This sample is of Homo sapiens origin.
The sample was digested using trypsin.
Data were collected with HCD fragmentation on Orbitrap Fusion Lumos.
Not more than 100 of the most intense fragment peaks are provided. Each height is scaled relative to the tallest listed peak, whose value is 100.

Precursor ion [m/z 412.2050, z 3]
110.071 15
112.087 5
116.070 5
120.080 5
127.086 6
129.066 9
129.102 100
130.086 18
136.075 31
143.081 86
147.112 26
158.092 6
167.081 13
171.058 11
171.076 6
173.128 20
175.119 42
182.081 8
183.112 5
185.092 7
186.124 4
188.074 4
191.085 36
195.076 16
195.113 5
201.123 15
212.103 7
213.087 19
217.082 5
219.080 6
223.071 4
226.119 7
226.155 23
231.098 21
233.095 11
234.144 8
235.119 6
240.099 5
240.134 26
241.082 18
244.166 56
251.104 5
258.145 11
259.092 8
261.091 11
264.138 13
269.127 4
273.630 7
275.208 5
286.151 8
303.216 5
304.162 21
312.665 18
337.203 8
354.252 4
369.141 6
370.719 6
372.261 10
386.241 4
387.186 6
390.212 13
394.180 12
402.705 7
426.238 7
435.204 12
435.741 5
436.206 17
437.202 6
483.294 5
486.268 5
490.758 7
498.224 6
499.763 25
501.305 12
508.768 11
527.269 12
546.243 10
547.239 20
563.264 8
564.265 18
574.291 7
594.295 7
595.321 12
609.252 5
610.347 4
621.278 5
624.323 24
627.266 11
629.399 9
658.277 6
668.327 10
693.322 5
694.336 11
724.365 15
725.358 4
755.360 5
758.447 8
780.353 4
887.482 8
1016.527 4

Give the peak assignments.
147.112,y1
244.166,y2
372.261,y3
501.305,y4
629.399,y5
758.447,y6
887.482,y7
1016.527,y8
508.768,y8^2
574.291,y9^2
219.080,b2
129.102,y1-H2O
130.086,y1-NH3
226.155,y2-H2O
354.252,y3-H2O
483.294,y4-H2O
370.719,y6-H2O^2
499.763,y8-H2O^2
191.085,a2

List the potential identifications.
- SMEEEKEKPK: almost certain

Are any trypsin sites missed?
Missed after K6; count 1.

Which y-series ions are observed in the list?
y1, y2, y3, y4, y5, y6, y7, y8 and y9.

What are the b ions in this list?
b2.